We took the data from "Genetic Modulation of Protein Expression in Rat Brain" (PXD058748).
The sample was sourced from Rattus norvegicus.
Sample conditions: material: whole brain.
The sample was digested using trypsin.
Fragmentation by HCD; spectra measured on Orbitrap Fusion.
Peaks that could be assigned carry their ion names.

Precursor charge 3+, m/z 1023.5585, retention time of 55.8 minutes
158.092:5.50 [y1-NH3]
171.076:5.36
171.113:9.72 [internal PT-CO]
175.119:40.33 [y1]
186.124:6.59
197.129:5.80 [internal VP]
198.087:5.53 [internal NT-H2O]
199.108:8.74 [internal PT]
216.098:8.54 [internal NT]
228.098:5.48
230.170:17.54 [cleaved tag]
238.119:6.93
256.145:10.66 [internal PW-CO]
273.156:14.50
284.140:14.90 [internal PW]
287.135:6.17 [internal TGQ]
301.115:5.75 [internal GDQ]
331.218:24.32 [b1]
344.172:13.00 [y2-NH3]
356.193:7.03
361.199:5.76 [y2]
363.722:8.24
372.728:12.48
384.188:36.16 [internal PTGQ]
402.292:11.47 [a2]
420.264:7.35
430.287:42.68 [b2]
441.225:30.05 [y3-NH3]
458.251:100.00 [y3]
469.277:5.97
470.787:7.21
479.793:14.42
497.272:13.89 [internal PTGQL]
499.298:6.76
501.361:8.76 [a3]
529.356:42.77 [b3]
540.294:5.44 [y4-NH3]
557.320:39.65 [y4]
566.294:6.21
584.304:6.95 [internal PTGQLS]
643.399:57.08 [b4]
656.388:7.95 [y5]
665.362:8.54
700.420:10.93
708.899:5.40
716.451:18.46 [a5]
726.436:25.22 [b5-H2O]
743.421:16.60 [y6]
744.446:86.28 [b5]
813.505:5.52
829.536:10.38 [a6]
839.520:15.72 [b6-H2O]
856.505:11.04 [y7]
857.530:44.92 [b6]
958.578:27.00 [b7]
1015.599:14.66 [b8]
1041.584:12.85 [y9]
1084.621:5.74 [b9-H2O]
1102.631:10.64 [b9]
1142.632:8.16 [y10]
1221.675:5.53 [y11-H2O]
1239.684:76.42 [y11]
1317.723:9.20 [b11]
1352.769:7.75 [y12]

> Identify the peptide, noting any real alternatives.
[+229.1629]-TVVNTITGSTNVGDQLPTGQLSVVPWR (prob. 0.99)

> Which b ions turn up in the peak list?
b1, b2, b3, b4, b5, b6, b7, b8, b9 and b11.